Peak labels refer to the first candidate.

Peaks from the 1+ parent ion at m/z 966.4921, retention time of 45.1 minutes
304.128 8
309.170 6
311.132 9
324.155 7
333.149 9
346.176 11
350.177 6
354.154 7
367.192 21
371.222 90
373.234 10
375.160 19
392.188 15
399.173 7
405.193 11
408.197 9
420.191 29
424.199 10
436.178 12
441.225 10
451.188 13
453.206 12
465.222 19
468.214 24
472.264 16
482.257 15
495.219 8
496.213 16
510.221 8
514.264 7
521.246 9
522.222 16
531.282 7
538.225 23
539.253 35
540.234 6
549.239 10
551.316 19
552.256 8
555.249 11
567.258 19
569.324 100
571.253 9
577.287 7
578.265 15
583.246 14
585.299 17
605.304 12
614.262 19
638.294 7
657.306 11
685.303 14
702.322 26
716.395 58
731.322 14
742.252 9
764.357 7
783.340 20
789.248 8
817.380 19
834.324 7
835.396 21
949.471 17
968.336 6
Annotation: internal-FPT (346.18) | internal-PTPA (367.19) | y4 (371.22) | y5 (472.26) | b4 (495.22) | y6-H2O (551.32) | y6 (569.32) | b5-H2O (578.27) | y7 (716.40) | b7 (764.36) | b8-H2O (817.38) | b8 (835.40) | prec-NH3 (949.47)
Shortlist:
1. SYFPTPAAL, probability 99%
Calculated mass: 965.4858 Da
Explained intensity: 39%
Bond coverage: 6 of 8
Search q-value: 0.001

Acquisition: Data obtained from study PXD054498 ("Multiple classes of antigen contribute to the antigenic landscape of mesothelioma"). The sample was taken from Homo sapiens. The sample: material: pleural effusion cells; clinical group: epithelioid malignant pleural mesothelioma; extract: HLA class I peptides (W6/32 immunoprecipitation). The peptides were analyzed without enzymatic digestion. The measurements were made on Bruker Daltonics timsTOF series.